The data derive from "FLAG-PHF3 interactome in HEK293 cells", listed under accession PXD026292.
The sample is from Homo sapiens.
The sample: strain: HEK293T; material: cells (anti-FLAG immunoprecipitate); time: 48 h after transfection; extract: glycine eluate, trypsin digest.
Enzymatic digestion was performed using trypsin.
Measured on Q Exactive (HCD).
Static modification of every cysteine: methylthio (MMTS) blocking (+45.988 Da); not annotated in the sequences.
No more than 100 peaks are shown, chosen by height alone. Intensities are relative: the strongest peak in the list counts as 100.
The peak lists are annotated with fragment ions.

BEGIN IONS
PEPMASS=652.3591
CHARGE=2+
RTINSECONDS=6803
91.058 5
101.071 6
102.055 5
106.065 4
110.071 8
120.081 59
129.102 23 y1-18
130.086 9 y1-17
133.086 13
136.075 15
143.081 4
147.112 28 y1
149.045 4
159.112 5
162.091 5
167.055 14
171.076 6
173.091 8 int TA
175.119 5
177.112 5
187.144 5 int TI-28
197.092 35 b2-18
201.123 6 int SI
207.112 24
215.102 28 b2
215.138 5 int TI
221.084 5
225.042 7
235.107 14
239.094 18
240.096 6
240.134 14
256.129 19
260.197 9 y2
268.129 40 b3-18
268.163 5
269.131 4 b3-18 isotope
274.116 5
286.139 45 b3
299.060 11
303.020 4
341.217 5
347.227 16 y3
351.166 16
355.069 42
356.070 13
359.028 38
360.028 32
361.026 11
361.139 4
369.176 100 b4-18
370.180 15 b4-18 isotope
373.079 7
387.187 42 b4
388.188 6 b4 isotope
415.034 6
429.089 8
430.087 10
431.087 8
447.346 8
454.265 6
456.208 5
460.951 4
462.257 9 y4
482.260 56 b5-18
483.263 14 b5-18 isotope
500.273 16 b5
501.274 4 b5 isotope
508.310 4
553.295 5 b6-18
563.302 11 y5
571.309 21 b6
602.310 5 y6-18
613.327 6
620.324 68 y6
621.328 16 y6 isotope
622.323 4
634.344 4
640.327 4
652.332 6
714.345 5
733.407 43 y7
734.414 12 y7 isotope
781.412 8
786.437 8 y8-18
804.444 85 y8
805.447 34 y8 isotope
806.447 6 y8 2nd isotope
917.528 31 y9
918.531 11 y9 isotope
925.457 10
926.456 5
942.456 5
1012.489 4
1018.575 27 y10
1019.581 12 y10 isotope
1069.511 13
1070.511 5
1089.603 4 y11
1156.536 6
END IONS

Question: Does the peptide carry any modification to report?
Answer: Yes, as follows: acetylation on the N-terminus.

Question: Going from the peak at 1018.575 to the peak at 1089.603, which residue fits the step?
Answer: The peaks are 71.028 apart, matching alanine (A) with residue mass 71.037.

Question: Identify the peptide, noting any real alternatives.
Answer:
- [+42.0106]-ATATIALGTDSIK [very high]

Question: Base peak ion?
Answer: m/z 369.176 is b4-18: the first 4 residues (ATAT), charge 1+ after loss of water.

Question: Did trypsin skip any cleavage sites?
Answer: Count: 0.

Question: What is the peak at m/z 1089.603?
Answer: mz=1089.603; ion=y11; description=the last 11 residues (ATIALGTDSIK), charge 1+

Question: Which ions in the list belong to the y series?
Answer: y1, y2, y3, y4, y5, y6, y7, y8, y9, y10 and y11.